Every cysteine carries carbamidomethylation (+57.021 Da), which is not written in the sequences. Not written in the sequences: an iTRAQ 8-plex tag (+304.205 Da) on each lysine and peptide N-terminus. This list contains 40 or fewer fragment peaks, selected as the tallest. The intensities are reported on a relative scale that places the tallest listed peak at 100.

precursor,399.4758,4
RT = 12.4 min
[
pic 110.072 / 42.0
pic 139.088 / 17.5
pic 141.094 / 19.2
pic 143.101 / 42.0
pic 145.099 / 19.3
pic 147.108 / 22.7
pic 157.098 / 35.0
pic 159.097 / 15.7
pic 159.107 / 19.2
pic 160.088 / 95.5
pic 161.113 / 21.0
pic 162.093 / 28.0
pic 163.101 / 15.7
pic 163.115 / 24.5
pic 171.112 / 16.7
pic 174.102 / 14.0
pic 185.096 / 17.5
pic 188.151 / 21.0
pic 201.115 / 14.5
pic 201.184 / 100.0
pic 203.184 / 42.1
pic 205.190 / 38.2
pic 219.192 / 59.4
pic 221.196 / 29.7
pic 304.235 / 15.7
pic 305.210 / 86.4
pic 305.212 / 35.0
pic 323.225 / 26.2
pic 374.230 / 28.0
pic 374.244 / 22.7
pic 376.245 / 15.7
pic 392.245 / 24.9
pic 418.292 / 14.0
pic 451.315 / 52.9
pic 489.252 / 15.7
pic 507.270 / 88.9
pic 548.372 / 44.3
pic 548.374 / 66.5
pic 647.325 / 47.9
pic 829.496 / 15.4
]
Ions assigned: 451.315 = y1 +K; 548.372 = y2 +P; 829.496 = y5 +PPS; 392.245 = b1 +S; 507.270 = b2 +D; 489.252 = b2-18; 647.325 = b4-18; 305.212 = cleaved tag
Potential peptides:
1. SDASTPPSPK | confident
Elemental formula: C55[13C]14H115N17[15N]2O23; Error: -5.2 ppm; Matched intensity: 24%; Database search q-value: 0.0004; Measured neutral mass: 1593.874 Da; Residues whose order the peaks leave open: A3-T5, P6-S8

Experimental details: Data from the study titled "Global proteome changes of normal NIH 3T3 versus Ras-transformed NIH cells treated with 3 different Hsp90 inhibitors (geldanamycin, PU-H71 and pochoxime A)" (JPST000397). Sample species: Mus musculus. The protease used was trypsin. MS used: TripleTOF 5600.